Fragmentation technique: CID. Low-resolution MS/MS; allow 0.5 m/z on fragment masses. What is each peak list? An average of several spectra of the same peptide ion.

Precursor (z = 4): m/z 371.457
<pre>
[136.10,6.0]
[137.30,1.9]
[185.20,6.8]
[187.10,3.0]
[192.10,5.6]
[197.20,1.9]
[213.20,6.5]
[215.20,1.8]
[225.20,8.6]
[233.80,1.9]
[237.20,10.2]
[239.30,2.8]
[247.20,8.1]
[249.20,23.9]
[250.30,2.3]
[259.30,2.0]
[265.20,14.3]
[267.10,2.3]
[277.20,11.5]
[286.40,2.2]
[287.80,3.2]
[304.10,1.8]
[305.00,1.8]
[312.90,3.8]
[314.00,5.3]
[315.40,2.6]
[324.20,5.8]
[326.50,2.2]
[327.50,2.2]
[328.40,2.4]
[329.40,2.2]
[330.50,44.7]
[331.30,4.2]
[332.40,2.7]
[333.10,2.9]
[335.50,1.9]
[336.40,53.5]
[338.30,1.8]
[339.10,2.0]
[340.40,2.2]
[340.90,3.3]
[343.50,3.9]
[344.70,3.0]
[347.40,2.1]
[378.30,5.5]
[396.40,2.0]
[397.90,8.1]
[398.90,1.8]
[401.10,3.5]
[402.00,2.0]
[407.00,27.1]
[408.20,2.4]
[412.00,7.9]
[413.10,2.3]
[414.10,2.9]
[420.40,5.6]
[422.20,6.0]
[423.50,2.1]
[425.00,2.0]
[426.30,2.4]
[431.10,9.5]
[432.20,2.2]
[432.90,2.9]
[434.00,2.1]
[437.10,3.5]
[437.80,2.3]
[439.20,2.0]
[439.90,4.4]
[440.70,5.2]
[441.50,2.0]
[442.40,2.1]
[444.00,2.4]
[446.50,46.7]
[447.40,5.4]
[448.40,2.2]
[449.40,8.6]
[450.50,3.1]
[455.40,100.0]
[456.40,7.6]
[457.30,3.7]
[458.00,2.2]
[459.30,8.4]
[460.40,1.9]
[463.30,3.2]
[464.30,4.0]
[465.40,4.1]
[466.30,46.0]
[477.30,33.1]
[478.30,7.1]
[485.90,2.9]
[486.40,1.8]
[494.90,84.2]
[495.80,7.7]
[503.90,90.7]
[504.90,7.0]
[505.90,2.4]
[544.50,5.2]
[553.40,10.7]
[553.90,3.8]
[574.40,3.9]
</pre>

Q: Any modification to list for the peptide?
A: No, none to report.

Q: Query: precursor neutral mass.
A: 1481.799 Da, found by subtracting 1.00728 from the m/z and multiplying the difference by 4.

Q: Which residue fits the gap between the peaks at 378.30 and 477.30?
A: Observed difference: 99.00. Matching residue: valine (V). Residue mass: 99.07.

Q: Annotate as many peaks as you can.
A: 455.40 is y(8) 2+, 503.90 is y(9) 2+ +P, 553.40 is y(10) 2+ +V, 265.20 is b(2) +YT, 378.30 is b(3) +I, 477.30 is b(4) +V, 574.40 is b(5) +P, 397.90 is y(7)-H2O 2+, 247.20 is b(2)-H2O, 459.30 is b(4)-H2O, 237.20 is a(2), 336.40 is b(6) 2+ or y(9) 3+, 407.00 is y(7) 2+ or y(11) 3+, 446.50 is b(12) 3+ or y(8)-H2O 2+, 460.40 is b(4)-H2O 13C, 478.30 is b(4) 13C

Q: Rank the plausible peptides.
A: YTIVPPSVHREGK
Est. probability: 0.99
Competing matches: n/a

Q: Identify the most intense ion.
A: The identity of the m/z 455.40 peak is y(8) 2+: the last 8 residues (PSVHREGK), charge 2+.

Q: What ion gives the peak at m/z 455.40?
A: You are looking at y(8) 2+ at m/z 455.40, which corresponds to the last 8 residues (PSVHREGK), charge 2+.